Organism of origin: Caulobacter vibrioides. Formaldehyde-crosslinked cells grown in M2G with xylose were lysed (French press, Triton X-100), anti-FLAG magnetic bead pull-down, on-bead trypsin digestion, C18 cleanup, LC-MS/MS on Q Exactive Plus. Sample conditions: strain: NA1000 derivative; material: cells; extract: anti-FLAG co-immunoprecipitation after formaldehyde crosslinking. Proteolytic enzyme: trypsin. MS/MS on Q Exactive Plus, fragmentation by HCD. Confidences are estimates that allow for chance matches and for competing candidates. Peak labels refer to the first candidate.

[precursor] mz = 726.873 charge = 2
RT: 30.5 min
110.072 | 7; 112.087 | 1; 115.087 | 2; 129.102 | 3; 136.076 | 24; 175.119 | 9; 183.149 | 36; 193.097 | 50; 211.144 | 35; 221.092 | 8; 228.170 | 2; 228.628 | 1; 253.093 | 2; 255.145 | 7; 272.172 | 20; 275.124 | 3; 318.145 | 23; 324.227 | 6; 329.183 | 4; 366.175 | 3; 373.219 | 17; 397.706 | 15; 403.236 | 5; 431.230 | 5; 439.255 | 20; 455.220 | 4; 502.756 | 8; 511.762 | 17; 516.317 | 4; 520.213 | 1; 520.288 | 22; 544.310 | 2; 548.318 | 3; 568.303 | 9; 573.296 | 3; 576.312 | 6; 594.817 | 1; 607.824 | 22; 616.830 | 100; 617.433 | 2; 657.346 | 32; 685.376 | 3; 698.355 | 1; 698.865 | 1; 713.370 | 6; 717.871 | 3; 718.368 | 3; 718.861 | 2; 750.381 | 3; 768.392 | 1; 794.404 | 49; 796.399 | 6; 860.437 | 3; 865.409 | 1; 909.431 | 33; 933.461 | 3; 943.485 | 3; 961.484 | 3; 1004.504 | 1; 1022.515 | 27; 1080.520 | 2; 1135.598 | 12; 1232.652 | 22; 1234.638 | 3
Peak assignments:
175.119 y1 +R
272.172 y2 +P
373.219 y3 +T
520.288 y4 +F
657.346 y5 +H
794.404 y6 +H
397.706 y6²⁺
909.431 y7 +D
455.220 y7²⁺
1022.515 y8 +L
511.762 y8²⁺
1135.598 y9 +L
568.303 y9²⁺
1232.652 y10 +P
616.830 y10²⁺
698.355 y11²⁺ +Y
221.092 b2 +GY
318.145 b3 +P
431.230 b4 +L
544.310 b5 +L
796.399 b7 +DH
933.461 b8 +H
1080.520 b9 +F
255.145 y2-NH3
1004.504 y8-H2O
502.756 y8-H2O²⁺
607.824 y10-H2O²⁺
193.097 a2
403.236 a4
516.317 a5
717.871 prec-H2O²⁺
183.149 PL-CO internal
211.144 PL internal
253.093 DH internal
275.124 HH internal
324.227 PLL internal
366.175 LDH internal
439.255 PLLD internal
576.312 PLLDH internal
713.370 PLLDHH internal
110.072 imm. H
112.087 imm. R-NH3
136.076 imm. Y
718.368 prec-H2O²⁺ M+1
Candidates: {"GYPLLDHHFTPR": "high"}
Modified residues: none
Chemical formula: C68H97N19O17
Matched intensity: 94%
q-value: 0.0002
Residues the ladder does not order: none